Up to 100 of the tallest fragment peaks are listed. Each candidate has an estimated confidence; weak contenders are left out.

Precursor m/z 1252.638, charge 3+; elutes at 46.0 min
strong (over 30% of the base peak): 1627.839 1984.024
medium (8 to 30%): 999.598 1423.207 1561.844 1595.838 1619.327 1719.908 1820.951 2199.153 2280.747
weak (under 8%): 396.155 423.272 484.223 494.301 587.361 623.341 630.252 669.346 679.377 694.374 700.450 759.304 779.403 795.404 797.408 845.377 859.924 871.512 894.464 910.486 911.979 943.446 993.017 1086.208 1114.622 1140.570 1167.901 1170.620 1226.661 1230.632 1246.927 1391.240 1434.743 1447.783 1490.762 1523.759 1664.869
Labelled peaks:
mz,ion
587.361,y5
700.450,y6 +I
999.598,y9 +GLE
1114.622,y10 +D
1447.783,y13 +GYL
1561.844,y14 +N
1719.908,y16 +GT
1820.951,y17 +T
1984.024,y18 +Y
1627.839,y29++
1595.838,y29-CH4SO++
1619.327,y29-NH3++
484.223,b5-H2O
795.404,b8-H2O
894.464,b9-H2O
669.346,PLTVEE internal
Best hit: QSQSAPLTVEEQIM(+15.99)TIYTGTNGYLDGLEIGQVRK
Posterior probability: 90%
Modifications: oxidation on M14 | Monoisotopic mass: 3754.8724 Da | Matched intensity: 72%

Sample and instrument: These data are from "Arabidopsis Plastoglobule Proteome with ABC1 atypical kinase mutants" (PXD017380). The sample was sourced from Arabidopsis thaliana. The sample: strain: Col-0; time: 2.5 weeks growth; medium: soil, 16 hour photoperiod. The proteins underwent trypsin digestion. Which instrument? Q Exactive.